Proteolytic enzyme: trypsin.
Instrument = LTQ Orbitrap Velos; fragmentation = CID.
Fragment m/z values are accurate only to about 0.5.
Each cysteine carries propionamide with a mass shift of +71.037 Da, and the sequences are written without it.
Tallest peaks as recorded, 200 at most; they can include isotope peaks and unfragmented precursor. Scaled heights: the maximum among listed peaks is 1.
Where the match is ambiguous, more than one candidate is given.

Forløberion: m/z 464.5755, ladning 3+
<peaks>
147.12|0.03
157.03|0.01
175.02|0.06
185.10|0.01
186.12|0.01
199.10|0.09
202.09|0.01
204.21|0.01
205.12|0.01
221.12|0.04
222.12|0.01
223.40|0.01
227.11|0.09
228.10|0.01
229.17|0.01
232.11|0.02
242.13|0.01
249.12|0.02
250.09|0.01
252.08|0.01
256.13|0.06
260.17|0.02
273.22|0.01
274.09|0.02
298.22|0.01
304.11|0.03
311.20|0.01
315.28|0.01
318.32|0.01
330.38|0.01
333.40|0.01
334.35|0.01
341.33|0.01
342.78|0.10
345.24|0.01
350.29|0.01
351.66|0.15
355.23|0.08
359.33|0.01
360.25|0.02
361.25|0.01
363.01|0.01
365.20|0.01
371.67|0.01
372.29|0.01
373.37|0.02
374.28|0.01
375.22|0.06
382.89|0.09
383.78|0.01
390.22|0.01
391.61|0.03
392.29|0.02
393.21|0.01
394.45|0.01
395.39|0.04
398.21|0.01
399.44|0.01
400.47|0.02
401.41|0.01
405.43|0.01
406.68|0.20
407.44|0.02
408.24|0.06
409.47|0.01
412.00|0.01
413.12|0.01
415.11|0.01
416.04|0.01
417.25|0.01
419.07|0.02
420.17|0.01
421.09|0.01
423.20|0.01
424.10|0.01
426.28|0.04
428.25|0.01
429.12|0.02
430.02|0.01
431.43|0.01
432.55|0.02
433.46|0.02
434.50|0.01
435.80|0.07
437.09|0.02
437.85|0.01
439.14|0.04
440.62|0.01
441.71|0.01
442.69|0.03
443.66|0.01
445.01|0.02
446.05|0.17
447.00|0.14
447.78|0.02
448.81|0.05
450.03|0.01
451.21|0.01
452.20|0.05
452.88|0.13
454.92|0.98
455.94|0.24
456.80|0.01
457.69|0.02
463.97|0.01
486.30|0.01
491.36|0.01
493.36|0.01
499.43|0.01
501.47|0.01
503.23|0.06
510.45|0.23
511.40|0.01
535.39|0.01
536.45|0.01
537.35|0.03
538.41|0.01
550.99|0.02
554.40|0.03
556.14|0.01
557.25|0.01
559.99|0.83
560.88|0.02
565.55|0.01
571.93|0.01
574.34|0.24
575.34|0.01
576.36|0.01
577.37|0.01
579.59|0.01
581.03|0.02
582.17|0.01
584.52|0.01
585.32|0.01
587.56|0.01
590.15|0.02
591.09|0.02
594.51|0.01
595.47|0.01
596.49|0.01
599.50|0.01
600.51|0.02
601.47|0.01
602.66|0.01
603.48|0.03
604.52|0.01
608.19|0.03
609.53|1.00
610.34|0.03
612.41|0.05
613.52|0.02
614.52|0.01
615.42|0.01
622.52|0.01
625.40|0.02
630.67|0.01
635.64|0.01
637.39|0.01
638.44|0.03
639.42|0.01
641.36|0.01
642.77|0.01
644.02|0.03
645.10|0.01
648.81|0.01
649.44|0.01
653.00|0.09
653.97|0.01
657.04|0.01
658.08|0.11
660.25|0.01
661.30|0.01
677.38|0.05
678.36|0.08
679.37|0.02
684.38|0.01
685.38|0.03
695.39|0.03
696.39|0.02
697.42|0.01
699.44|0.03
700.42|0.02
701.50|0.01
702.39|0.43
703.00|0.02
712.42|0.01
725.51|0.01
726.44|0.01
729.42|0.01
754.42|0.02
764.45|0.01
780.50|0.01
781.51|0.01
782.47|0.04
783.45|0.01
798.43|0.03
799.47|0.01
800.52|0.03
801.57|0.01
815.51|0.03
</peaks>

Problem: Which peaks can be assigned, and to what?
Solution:
y11^2+ or b12^2+ 609.53
y10^2+ 559.99
y6 702.39
y9^2+ 510.45
y11^3+ or b12^3+ 406.68
y6^2+ 351.66
y8^2+ 452.88
y6-18^2+ 342.78
y12^2+ 653.00
b3-18 256.13
a2 147.12

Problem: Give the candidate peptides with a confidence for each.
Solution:
1. SSVVDDSVKDKGR (0.98)

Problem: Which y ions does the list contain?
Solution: y6, y8, y9, y10 and y12.

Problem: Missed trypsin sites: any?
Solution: 2, located after K9 and K11.